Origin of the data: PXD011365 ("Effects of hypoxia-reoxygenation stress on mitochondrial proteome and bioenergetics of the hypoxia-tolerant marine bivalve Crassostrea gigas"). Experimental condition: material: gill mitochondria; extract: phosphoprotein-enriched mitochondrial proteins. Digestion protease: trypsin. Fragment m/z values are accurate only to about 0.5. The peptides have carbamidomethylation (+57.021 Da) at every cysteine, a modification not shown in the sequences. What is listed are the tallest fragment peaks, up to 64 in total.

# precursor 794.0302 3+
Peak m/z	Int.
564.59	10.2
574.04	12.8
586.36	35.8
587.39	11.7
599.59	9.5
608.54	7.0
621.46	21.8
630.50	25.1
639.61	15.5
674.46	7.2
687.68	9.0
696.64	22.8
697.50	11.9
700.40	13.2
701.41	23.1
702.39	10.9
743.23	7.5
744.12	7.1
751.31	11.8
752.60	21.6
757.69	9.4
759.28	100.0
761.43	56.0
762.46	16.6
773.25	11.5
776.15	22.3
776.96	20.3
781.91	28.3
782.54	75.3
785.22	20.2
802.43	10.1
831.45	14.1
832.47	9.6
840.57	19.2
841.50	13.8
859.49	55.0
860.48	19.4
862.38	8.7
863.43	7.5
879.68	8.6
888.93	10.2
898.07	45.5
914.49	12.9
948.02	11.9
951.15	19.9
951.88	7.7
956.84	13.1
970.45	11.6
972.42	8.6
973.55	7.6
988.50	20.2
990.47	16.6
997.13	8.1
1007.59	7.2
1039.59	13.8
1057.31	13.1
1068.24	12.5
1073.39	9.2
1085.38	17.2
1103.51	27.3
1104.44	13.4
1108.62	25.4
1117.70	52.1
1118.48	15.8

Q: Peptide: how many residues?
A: Peptide length = 21 residues.

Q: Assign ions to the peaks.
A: 761.43: b13++, 859.49: y8+, 1117.70: b20++, 898.07: b16++, 586.36: y5+, 1103.51: y10+, 701.41: y6+, 988.50: y9+, 860.48: y8+ isotope, 840.57: b15++, 990.47: b8+, 639.61: b11++, 1039.59: b18++, 1104.44: y10+ isotope, 1068.24: b19++, 587.39: y5+ isotope, 970.45: y9-H2O+, 702.39: y6+ isotope, 802.43: y7+, 862.38: b7+, 972.42: b8-H2O+

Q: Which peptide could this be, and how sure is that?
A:
- ETISHYMQSSLDEGTDPWGVK, probability 99%

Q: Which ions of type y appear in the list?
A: y5, y6, y7, y8, y9 and y10.

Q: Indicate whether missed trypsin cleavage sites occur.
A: It has none.

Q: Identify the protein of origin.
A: Mechanosensory protein 2 (CGI_10014242, K1PY29), residues 171 to 191; it is shared, with other genes numbering 5.

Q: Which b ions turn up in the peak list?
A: b7, b8, b11, b13, b15, b16, b18, b19 and b20.